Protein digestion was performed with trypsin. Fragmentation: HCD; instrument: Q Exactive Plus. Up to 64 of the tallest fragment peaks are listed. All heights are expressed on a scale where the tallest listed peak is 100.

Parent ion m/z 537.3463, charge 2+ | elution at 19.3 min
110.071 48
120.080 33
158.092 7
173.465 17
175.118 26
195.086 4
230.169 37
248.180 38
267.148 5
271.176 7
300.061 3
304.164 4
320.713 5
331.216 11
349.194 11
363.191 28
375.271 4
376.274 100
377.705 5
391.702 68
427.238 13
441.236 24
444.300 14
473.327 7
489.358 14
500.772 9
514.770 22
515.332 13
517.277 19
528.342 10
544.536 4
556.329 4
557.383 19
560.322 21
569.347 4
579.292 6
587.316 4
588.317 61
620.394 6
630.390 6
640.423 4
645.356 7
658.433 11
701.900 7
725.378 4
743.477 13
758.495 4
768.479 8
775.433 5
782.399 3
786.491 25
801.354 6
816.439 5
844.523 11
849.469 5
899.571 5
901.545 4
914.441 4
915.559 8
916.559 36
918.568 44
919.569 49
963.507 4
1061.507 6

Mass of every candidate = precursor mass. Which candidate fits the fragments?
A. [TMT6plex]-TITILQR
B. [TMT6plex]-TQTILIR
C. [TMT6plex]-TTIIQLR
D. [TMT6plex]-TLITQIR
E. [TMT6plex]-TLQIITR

[TMT6plex]-TLITQIR (D). For the b and y ions, the match counts are 7 for A, 6 for B, 6 for C, 9 for D and 6 for E.

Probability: 99%
What each peak is:
175.118  y1
630.390  y5
743.477  y6
331.216  b1
444.300  b2
557.383  b3
658.433  b4
786.491  b5
899.571  b6
158.092  y1-NH3
271.176  y2-NH3
640.423  b4-H2O
768.479  b5-H2O
758.495  a5
528.342  parent-H2O++
230.169  whole tag